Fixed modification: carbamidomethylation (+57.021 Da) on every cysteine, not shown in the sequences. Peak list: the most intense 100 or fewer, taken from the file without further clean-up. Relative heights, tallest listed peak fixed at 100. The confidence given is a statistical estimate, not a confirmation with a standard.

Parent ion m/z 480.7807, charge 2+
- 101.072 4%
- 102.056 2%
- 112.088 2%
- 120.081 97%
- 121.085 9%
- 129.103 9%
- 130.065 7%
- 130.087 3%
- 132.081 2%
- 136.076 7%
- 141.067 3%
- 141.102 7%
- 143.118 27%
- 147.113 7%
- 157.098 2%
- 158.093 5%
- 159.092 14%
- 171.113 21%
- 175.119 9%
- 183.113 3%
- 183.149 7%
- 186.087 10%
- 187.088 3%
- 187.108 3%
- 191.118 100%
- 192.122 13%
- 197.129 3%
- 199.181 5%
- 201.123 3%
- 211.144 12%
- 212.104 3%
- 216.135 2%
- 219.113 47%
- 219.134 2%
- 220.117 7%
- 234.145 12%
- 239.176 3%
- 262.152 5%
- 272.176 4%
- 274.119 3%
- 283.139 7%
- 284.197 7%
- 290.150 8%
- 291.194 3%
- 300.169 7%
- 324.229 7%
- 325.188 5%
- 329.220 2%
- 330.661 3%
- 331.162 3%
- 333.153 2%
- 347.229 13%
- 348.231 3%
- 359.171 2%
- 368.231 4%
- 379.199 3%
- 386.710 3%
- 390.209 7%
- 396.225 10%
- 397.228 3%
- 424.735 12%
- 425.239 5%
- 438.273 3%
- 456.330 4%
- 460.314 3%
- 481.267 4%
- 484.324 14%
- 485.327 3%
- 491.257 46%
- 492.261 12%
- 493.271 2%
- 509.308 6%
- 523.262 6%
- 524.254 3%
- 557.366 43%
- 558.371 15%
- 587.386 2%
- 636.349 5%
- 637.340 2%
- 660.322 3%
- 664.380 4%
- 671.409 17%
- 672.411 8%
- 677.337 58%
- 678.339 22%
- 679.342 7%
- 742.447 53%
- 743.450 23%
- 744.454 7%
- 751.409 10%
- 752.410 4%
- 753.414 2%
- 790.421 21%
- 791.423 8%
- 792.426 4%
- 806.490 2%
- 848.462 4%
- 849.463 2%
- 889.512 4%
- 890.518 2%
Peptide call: AFANPLLSK 0.99
Formula: C45H73N11O12
Calculated mass: 959.5440 Da
Mass error: +2.9 ppm
Specificity: one end was not made by the enzyme
Peak labels: 191.118: a2, 120.081: imm(F), 742.447: y7, 219.113: b2, 557.366: y5, 743.450: y7+i, 671.409: y6, 558.371: y5+i, 192.122: a2+i, 347.229: y3, 211.144: int(PL), 234.145: y2, 396.225: int(ANPL), 186.087: int(AN), 121.085: imm(F)+i, 129.103: y1-H2O, 672.411: y6+i, 290.150: b3, 220.117: b2+i, 147.113: y1, 744.454: y7+2i, 183.149: int(PL-CO), 283.139: int(ANP), 324.229: int(PLL), 325.188: int(NPL), 262.152: a3, 158.093: int(AN-CO), 889.512: y8, 187.088: int(AN)+i, 212.104: int(NP), 438.273: int(NPLL), 460.314: y4, 130.087: y1-NH3, 201.123: int(LS), 348.231: y3+i, 397.228: int(ANPL)+i, 183.113: int(LS-H2O), 216.135: y2-H2O, 329.220: y3-H2O, 890.518: y8+i, 333.153: int(FAN)

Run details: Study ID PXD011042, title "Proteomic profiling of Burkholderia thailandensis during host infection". Species listed for the study: Homo sapiens and Burkholderia thailandensis. Recorded for this sample: extract: total lysate (input); fraction: gel band 10. Digestion was done with trypsin. The data come from Q Exactive.